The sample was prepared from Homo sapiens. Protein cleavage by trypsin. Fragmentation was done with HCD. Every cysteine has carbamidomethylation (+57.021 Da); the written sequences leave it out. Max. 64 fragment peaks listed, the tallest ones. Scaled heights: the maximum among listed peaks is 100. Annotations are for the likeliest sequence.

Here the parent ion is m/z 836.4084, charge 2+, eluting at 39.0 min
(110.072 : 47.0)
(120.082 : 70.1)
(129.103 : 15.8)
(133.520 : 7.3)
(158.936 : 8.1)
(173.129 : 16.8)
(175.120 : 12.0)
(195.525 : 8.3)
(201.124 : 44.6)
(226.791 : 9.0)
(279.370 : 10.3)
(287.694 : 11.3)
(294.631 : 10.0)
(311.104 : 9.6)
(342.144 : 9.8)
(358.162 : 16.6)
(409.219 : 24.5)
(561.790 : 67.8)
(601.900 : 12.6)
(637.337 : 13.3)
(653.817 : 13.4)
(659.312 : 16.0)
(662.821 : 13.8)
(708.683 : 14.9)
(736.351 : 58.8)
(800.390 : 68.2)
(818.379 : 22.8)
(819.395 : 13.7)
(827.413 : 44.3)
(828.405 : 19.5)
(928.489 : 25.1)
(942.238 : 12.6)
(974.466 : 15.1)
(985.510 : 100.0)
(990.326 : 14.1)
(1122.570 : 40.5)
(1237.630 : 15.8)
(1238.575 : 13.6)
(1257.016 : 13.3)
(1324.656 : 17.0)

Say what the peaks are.
985.510 [y8], 120.082 [immonium F], 800.390 [y6], 561.790 [y9^2], 736.351 [y12^2], 110.072 [immonium H], 201.124 [b2], 827.413 [p-18^2], 1122.570 [y9], 928.489 [y7], 409.219 [y3], 173.129 [a2], 662.821 [y11^2], 653.817 [y11-18^2], 637.337 [y5], 175.120 [y1]

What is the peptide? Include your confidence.
SLFSDHGKYVESFR
Match probability: 0.99
Also possible: nothing close

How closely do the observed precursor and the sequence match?
The m/z calculates to 836.4099, so the error is -1.8 ppm.

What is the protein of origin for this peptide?
Histamine N-methyltransferase (HNMT, P50135), residues 7 to 20.